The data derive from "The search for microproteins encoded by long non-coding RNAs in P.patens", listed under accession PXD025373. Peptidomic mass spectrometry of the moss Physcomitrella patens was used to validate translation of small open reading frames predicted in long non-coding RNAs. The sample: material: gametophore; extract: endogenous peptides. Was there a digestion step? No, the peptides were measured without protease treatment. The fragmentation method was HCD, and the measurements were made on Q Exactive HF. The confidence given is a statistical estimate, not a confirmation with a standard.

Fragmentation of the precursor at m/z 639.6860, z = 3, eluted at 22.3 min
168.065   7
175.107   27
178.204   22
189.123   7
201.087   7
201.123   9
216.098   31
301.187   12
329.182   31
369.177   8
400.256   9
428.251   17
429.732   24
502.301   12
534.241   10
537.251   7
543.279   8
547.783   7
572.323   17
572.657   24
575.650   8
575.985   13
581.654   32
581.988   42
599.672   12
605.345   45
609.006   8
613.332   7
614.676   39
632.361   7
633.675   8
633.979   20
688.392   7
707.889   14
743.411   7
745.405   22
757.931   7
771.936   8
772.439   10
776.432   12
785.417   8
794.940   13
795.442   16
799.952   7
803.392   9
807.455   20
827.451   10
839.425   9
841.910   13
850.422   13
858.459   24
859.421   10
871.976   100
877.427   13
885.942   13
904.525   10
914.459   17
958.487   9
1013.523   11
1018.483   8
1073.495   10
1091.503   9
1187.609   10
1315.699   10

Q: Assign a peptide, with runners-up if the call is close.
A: SGALVKGYKVENKPAAEVG
ID confidence: 99%
Next best: none in contention

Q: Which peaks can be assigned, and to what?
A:
y(2) 175.107
b(3) 216.098
a(4) 301.187
b(4) 329.182
internal PAAE 369.177
a(5) 400.256
b(5) 428.251
b(10)^2 502.301
y(6) 543.279
y(14)^2 745.405
b(15)^2 771.936
b(15)^2+i 772.439
b(8) 776.432
y(8) 785.417
y(15)^2 794.940
y(15)^2+i 795.442
b(16)^2 807.455
b(17)^2 871.976
b(9) 904.525
y(9) 914.459
y(10) 1013.523

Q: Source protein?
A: GST N-terminal domain-containing protein (LOC112280458, A0A2K1KUA5), residues 103 to 121.

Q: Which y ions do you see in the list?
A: y2, y6, y8, y9, y10, y14 and y15.

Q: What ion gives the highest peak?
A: You are looking at b(17)^2 at m/z 871.976, which corresponds to the first 17 residues (SGALVKGYKVENKPAAE), charge 2+.

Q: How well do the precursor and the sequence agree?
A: The theoretical value, m/z 639.6862, yields a relative error of -0.3 ppm.